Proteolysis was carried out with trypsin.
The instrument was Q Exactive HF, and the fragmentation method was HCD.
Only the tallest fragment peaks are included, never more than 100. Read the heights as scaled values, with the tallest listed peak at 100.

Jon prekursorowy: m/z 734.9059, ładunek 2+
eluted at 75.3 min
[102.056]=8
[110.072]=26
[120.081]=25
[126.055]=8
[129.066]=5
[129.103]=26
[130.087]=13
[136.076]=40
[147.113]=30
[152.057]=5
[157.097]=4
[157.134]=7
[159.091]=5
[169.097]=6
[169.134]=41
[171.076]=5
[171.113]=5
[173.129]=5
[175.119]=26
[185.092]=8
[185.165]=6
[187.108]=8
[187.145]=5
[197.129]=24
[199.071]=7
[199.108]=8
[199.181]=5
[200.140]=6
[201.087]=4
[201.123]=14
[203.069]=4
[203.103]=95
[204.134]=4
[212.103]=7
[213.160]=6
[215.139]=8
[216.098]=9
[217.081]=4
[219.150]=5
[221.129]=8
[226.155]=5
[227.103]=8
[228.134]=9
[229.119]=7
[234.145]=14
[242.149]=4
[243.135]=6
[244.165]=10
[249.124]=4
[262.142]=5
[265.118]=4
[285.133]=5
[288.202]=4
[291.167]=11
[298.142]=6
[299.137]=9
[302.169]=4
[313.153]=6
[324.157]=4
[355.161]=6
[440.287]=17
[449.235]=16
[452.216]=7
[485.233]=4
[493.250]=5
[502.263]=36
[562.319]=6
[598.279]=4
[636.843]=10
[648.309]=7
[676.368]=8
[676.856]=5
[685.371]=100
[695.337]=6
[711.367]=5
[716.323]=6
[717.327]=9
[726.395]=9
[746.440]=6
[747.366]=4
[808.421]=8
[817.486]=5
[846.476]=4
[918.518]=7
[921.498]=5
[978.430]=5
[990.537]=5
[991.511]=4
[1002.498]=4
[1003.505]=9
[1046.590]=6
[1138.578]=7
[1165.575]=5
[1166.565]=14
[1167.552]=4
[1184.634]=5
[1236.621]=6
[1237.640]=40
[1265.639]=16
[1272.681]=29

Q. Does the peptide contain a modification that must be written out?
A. No, none to report.

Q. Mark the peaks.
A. y1 = 147.11; y2 = 234.15; y4 = 449.24; y5 = 562.32; y7 = 746.44; y8 = 817.49; y9 = 918.52; y10 = 1046.59; y12 = 1272.68; y12^2 = 636.84; y13^2 = 685.37; b2 = 197.13; y1-H2O = 129.10; y1-NH3 = 130.09; y13-H2O^2 = 676.37; y13-NH3^2 = 676.86; a2 = 169.13; precursor-NH3^2 = 726.40; internal PPE = 324.16; internal PEQ = 355.16; internal PPEQ = 452.22; internal PEQTAA = 598.28; imm. E = 102.06

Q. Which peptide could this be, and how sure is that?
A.
1. VPPEQTAALISQSK: 99%